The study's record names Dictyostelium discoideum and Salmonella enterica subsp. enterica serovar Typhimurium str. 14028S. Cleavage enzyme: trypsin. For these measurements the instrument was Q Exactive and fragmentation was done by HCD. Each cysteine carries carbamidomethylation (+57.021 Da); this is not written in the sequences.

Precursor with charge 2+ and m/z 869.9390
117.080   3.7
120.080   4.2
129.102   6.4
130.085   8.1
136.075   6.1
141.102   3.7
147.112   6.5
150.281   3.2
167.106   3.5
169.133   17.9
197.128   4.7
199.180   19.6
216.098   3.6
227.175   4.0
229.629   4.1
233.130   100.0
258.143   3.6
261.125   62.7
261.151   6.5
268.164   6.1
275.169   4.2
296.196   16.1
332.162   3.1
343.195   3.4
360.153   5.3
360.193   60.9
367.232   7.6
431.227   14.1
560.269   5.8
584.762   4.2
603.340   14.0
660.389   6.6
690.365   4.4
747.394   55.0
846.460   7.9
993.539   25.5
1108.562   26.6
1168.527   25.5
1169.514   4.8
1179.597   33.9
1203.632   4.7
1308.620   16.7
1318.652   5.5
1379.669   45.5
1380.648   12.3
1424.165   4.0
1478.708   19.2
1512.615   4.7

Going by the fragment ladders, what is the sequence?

Precursor (2+) at m/z 869.9390: neutral mass 1737.863 Da.

y ladder (C-terminus first), start = water + proton (19.018):
y1 147.112: +128.094 = K
y2 275.169: +128.057 = Q
y ion 603.340: +328.171 = residues not identified by this step
y ion 690.365: +87.025 = S
y ion 747.394: +57.029 = G
y ion 846.460: +99.066 = V
y ion 993.539: +147.079 = F
y ion 1108.562: +115.023 = D
y ion 1179.597: +71.035 = A
y ion 1308.620: +129.023 = E
y ion 1379.669: +71.049 = A
Subtracting the last y ion from MH+: 359.20 = residues not identified by this step

For the b series, read from the N-terminus and start from a proton (1.007):
b2 261.125: +260.118 = possibly L/I + M(+15.99), or P + Y
b3 360.193: +99.068 = V
b4 431.227: +71.034 = A
b5 560.269: +129.042 = E

Result: {260.118}VAEADFVGS{328.171}QK, incomplete where a mass is shown.

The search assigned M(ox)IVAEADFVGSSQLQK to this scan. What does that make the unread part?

260.118: M(ox)I, 260.119 by calculation
328.171: SQL, 328.175 by calculation
Its calculated mass is 1737.861 Da, and the precursor gives 1737.863.

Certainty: confident
Annotation: y(1) (147.112); y(2) (275.169); y(5) (603.340); y(6) (690.365); y(7) (747.394); y(8) (846.460); y(9) (993.539); y(10) (1108.562); y(11) (1179.597); y(12) (1308.620); y(13) (1379.669); y(14) (1478.708); b(2) (261.125); b(3) (360.193); b(4) (431.227); b(5) (560.269); y(1)-18 (129.102); y(1)-17 (130.085); y(2)-17 (258.143); b(2)-64 (197.128); b(3)-64 (296.196); b(4)-64 (367.232); a(2) (233.130); int. SQ (216.098); imm F (120.080)